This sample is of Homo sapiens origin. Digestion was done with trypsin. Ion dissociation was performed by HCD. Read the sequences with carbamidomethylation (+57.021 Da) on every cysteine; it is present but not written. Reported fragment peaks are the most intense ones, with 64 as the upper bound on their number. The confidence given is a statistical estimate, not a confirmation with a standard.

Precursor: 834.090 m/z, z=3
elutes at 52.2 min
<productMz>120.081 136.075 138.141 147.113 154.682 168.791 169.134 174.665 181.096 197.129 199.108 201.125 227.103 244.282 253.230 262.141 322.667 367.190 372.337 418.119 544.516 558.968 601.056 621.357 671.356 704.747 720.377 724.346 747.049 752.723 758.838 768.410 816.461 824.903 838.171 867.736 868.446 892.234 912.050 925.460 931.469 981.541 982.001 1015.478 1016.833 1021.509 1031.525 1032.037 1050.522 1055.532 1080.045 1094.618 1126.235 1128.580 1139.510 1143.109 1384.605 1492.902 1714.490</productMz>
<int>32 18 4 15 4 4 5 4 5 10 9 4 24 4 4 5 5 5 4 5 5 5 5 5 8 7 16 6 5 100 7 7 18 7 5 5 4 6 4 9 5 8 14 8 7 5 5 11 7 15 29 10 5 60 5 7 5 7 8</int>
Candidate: [Acetyl]-TTPPVLDSDGSFFLYSRLTVDK (90%)
Elemental formula: C114H174N26O37 | Monoisotopic mass: 2499.2533 Da | Share of listed intensity explained: 56% | From protein: Immunoglobulin heavy constant gamma 4 (IGHG4, P01861) | Organism: Homo sapiens | Observed mass: 2499.248 Da
Matched peaks: 120.081 = imm(F) | 136.075 = imm(Y) | 147.113 = y1 | 227.103 = b2-H2O | 262.141 = y2 | 621.357 = y10^2 | 720.377 = y19^3 | 752.723 = y20^3 | 925.460 = y16^2 | 981.541 = y8 | 982.001 = y17^2 | 1031.525 = y18^2 | 1080.045 = y19^2 | 1094.618 = y9 | 1128.580 = y20^2